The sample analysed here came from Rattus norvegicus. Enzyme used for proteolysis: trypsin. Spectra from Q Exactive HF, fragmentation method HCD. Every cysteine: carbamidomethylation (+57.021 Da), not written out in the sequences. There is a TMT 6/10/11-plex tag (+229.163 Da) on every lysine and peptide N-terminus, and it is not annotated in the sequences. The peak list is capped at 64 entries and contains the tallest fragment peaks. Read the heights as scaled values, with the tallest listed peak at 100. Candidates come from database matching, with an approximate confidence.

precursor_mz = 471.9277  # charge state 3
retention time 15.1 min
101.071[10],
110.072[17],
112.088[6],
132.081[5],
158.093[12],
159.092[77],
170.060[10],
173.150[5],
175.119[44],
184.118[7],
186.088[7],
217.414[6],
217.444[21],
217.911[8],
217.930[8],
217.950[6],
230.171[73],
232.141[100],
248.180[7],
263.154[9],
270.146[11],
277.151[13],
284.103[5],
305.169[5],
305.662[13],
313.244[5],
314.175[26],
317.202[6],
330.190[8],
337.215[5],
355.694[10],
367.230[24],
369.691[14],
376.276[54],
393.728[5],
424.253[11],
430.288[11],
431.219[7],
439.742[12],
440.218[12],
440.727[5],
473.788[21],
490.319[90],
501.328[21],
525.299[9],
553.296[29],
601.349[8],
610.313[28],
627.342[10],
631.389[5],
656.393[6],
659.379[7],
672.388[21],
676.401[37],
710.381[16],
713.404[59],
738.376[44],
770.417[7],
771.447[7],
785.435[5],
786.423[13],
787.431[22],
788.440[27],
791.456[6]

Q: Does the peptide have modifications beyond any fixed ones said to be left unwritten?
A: No reportable modification.

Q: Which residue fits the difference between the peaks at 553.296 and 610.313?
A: The gap amounts to 57.017; the matching residue is glycine (G) at residue mass 57.021.

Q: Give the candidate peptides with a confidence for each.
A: HGEGQWNK, 99%

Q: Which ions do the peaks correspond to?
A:
101.071 → immonium Q
110.072 → immonium H
158.093 → internal GQ-28
159.092 → immonium W
184.118 → b1(2+)
186.088 → internal GQ
230.171 → whole tag
277.151 → b3(2+)
305.662 → b4(2+)
330.190 → y3-17(2+)
367.230 → b1
369.691 → b5(2+)
376.276 → y1
424.253 → b2
490.319 → y2
525.299 → a3
553.296 → b3
610.313 → b4
659.379 → y3-17
676.401 → y3
710.381 → a5
738.376 → b5
787.431 → y4-17

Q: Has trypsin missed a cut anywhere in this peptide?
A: No, none.

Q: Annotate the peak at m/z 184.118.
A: mz=184.118; ion=b1(2+); description=the first residue (H), charge 2+